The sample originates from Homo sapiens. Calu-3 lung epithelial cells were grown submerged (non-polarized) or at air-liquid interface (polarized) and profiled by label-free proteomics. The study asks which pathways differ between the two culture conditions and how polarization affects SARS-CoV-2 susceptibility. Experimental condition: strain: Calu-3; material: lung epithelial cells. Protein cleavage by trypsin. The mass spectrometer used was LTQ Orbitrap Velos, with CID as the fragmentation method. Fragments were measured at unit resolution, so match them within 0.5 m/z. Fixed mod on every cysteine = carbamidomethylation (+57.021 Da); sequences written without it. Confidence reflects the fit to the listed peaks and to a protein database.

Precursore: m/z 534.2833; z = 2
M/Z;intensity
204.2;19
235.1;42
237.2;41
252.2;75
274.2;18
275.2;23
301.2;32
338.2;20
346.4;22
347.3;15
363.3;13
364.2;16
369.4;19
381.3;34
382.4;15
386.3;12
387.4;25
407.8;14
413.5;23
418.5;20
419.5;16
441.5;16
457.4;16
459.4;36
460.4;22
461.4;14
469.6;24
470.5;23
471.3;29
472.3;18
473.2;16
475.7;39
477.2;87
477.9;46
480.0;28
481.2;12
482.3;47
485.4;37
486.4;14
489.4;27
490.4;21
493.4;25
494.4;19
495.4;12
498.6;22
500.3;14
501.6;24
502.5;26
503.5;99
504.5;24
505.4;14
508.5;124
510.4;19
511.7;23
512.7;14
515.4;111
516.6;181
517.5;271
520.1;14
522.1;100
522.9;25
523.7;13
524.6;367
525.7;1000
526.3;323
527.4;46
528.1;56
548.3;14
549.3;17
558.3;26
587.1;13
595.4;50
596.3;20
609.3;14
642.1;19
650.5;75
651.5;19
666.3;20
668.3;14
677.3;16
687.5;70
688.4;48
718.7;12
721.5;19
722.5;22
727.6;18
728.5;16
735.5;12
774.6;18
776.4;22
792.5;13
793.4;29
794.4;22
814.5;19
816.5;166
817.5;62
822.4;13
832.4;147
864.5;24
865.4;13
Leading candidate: NHEEVLAAGK 0.99
Chemical formula: C45H74N14O16; Precursor mass error: +10.6 ppm; Bonds covered: 8 of 9; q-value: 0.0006; Source protein: Purine nucleoside phosphorylase (PNP, P00491); Precursor neutral mass: 1066.552 Da; Termini: one end was not made by the enzyme; Residues the ladder does not order: G9-K10
Explained peaks: 275.2 -> y3 | 346.4 -> y4 | 459.4 -> y5 | 558.3 -> y6 | 687.5 -> y7 | 816.5 -> y8 | 477.2 -> y9²⁺ | 252.2 -> b2 | 381.3 -> b3 | 722.5 -> b6 | 793.4 -> b7 | 864.5 -> b8 | 235.1 -> b2-NH3 | 776.4 -> b7-NH3 | 482.3 -> a4 | 525.7 -> prec-H2O²⁺ | 817.5 -> y8 13C | 865.4 -> b8 13C